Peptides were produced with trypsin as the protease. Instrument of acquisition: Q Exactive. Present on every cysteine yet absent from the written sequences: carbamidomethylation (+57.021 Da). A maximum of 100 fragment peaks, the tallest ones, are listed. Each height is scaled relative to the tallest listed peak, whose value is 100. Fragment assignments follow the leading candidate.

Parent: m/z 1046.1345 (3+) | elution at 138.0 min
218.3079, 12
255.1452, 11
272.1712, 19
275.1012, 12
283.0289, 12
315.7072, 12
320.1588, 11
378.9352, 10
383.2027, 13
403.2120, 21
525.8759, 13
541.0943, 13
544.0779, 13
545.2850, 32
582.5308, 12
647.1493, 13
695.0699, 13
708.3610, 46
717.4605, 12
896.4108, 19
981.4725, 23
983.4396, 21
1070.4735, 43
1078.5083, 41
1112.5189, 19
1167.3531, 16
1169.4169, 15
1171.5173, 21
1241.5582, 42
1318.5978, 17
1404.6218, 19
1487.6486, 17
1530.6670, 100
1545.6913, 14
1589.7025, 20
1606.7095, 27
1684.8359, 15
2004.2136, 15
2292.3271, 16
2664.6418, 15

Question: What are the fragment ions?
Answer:
272.1712 y2 +PR
403.2120 y3 +M
545.2850 y5 +AA
896.4108 y8 +GMY
983.4396 y9 +S
1070.4735 y10 +S
1171.5173 y11 +T
1318.5978 y12 +F
1530.6670 y14 +PD
383.2027 b3 +RPE
708.3610 b6 +PLD
981.4725 b8 +WS
1112.5189 b9 +M
1241.5582 b10 +E
1404.6218 b11 +Y
1606.7095 b13 +TT
255.1452 y2-NH3
1487.6486 b12-H2O
1589.7025 b13-NH3

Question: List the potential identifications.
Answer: RPEPLDWSMEYTTPDFTSSGMYAAMPR
Estimated probability: 0.99

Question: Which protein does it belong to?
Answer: Glycine amidinotransferase (GATM, A0A671XX23), residues 143 to 169.